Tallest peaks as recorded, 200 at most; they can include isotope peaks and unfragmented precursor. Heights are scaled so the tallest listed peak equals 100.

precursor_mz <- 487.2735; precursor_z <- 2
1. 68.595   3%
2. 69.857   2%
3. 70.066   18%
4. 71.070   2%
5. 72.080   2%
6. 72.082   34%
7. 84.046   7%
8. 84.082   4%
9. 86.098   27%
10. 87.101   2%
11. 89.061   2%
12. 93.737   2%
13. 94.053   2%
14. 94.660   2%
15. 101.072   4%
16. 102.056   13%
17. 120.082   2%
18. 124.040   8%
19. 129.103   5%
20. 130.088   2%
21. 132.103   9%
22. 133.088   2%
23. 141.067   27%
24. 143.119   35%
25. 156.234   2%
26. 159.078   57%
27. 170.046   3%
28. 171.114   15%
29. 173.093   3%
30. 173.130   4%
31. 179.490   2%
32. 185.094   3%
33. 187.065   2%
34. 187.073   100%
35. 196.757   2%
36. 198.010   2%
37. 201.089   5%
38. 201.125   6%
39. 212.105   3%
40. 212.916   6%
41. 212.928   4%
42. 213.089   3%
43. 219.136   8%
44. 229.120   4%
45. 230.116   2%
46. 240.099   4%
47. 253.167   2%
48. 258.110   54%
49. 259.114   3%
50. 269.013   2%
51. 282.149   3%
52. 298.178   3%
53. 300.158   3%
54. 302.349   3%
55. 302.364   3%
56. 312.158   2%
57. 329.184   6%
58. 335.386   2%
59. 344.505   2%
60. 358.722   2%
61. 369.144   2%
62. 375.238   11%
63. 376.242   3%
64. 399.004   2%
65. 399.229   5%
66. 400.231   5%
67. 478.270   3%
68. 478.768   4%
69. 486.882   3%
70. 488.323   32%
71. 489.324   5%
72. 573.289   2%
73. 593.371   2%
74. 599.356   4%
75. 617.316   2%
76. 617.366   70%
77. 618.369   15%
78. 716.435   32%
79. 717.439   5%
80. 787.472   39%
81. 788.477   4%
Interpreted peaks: y1 at 132.103, y2 at 219.136, y3 at 375.238, y5 at 617.366, y6 at 716.435, y6(2+) at 358.722, y7 at 787.472, b2 at 187.073, b3 at 258.110, y2-18 at 201.125, y5-18 at 599.356, b3-18 at 240.099, a2 at 159.078, a3 at 230.116, precursor-18(2+) at 478.270, int(AV-28) at 143.119, int(AV) at 171.114, int(EA-28) at 173.093, int(EA) at 201.089, int(VE) at 229.120, int(EAV-18) at 282.149, int(EAV) at 300.158, immonium V at 72.080, immonium E-18 at 84.046, immonium L/I at 86.098, immonium E at 102.056, immonium L/I 13C at 87.101, b3 13C at 259.114, y3 13C at 376.242, y5 13C at 618.369, y6 13C at 717.439, y7 13C at 788.477
Candidates, best first:
* GEAVELRSL | confident
Formula: C41H72N12O15 | Monoisotopic mass: 972.5240 Da | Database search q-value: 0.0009 | Taxon: Homo sapiens | Neutral mass: 972.532 Da

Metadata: Species sampled: Homo sapiens. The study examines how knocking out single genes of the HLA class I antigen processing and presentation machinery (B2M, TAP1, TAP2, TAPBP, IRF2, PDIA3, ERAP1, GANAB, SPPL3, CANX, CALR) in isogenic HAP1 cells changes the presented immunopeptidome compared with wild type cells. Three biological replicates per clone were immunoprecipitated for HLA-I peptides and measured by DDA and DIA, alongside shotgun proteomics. A protease was not used on the sample before the peptides were measured. The measurements used Q Exactive HF as the mass spectrometer and HCD for fragmentation.